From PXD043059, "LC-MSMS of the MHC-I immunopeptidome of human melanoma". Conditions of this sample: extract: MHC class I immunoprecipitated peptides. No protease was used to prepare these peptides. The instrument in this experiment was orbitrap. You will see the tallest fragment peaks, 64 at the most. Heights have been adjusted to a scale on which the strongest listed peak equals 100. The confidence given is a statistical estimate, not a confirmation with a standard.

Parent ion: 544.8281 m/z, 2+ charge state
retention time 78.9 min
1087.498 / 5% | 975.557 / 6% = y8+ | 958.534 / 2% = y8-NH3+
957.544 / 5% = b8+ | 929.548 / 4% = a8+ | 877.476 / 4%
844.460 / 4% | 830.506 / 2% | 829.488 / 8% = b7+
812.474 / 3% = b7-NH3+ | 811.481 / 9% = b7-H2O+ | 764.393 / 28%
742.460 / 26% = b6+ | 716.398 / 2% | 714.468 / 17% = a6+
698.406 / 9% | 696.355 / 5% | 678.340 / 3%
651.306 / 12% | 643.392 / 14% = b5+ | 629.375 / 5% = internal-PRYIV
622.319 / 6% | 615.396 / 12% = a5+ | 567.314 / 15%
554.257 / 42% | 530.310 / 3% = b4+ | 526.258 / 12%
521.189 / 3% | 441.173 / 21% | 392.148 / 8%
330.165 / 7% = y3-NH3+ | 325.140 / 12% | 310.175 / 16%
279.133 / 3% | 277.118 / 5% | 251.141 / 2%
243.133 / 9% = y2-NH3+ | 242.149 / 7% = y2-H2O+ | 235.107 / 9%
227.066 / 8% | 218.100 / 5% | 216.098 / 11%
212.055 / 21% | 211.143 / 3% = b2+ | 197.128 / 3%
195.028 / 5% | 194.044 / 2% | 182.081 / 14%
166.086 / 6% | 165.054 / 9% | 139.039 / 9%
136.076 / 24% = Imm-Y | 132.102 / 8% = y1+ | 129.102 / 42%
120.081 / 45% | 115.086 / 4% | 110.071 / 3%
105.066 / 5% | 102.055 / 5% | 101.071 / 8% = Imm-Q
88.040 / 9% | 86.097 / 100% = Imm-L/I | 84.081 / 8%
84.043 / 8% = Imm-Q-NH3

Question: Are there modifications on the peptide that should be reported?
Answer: The answer is no.

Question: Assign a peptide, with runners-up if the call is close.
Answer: IPRYIVSQL
Confidence in the match: 99%

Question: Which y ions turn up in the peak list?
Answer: y1 and y8.

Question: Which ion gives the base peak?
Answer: m/z: 86.097 | Ion: Imm-L/I | Description: the immonium ion of leucine or isoleucine

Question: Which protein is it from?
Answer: Microtubule-associated serine/threonine-protein kinase 2 (MAST2, Q6P0Q8), residues 458 to 466.